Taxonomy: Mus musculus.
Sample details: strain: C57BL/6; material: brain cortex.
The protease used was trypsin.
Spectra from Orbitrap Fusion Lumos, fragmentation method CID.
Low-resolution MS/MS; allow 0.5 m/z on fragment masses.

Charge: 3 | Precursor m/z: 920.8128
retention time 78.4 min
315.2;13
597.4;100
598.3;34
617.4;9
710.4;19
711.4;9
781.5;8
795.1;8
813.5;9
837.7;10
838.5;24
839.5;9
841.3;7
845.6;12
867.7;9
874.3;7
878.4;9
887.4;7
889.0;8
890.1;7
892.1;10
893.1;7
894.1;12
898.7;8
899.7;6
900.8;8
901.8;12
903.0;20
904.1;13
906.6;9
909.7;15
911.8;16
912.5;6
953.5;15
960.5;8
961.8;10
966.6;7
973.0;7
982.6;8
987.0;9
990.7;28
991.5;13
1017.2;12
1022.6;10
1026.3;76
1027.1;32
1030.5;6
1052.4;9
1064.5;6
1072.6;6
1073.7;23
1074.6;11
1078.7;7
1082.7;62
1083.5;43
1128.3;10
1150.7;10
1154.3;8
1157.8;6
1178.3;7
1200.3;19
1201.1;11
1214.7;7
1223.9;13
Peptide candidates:
1) FTLPGTPVFSYGDELGLQGALPGQPAK - 0.90
PTMs: none
Elemental formula: C128H194N30O38
Mass error: -0.2 ppm
Cleavages seen: 11 of 26
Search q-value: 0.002
Protein match: Amino acid transporter heavy chain SLC3A2 (Slc3a2, P10852)
Residues: 352-378
Neutral mass: 2759.417 Da
Termini: one end was not made by the enzyme
Residues the ladder does not order: F1-L3, P4-T6, P7-V8, S10-G16, P22-Q24, P25-K27
Marked peaks:
315.2;13 [y3]
597.4;100 [y6]
598.3;34 [y6 iso1]
617.4;9 [b6]
710.4;19 [y7]
711.4;9 [y7 iso1]
781.5;8 [y8]
795.1;8 [?]
813.5;9 [b8]
837.7;10 [?]
838.5;24 [y9]
839.5;9 [y9 iso1]
841.3;7 [b16²⁺]
845.6;12 [?]
867.7;9 [?]
874.3;7 [?]
878.4;9 [?]
887.4;7 [?]
889.0;8 [b17-H2O²⁺]
890.1;7 [?]
892.1;10 [y18-H2O²⁺]
893.1;7 [?]
894.1;12 [?]
898.7;8 [?]
899.7;6 [?]
900.8;8 [?]
901.8;12 [?]
903.0;20 [?]
904.1;13 [?]
906.6;9 [?]
909.7;15 [?]
911.8;16 [?]
912.5;6 [?]
953.5;15 [?]
960.5;8 [b9]
961.8;10 [?]
966.6;7 [y10]
973.0;7 [?]
982.6;8 [?]
987.0;9 [?]
990.7;28 [b19²⁺]
991.5;13 [?]
1017.2;12 [b20-H2O²⁺]
1022.6;10 [?]
1026.3;76 [b20²⁺]
1027.1;32 [?]
1030.5;6 [?]
1052.4;9 [?]
1064.5;6 [?]
1072.6;6 [y21²⁺]
1073.7;23 [b21-H2O²⁺]
1074.6;11 [?]
1078.7;7 [?]
1082.7;62 [b21²⁺]
1083.5;43 [?]
1128.3;10 [?]
1150.7;10 [b23-H2O²⁺]
1154.3;8 [?]
1157.8;6 [?]
1178.3;7 [?]
1200.3;19 [y24²⁺]
1201.1;11 [?]
1214.7;7 [b24-H2O²⁺]
1223.9;13 [b24²⁺]